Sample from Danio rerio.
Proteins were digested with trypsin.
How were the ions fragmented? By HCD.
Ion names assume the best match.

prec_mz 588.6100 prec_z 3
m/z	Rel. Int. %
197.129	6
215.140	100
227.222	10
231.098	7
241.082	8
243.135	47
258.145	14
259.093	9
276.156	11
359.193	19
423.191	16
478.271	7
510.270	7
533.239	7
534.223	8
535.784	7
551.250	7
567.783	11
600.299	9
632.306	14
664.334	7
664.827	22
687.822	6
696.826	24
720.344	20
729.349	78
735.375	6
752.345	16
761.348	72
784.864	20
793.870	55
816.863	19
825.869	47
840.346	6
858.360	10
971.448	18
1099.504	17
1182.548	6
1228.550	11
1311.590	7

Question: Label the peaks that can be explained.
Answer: 215.140 = a2, 231.098 = internal EE-CO, 241.082 = internal EE-H2O, 243.135 = b2, 258.145 = y2-H2O, 259.093 = internal EE, 276.156 = y2, 359.193 = y3-CH4SO, 423.191 = y3, 478.271 = y9-CH4SO²⁺, 510.270 = y9²⁺, 533.239 = y4-H2O, 534.223 = y4-NH3, 535.784 = y10-CH4SO²⁺, 551.250 = y4, 567.783 = y10²⁺, 632.306 = y11²⁺, 664.334 = y5, 664.827 = y12-CH4SO²⁺, 687.822 = y12-H2O²⁺, 696.826 = y12²⁺, 729.349 = y13-CH4SO²⁺, 735.375 = y6, 752.345 = y13-H2O²⁺, 761.348 = y13²⁺, 793.870 = y14-CH4SO²⁺, 816.863 = y14-H2O²⁺, 825.869 = y14²⁺

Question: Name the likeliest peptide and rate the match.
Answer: LEEEEDRGAALQM[Oxidation]EK
Match confidence: high, 99%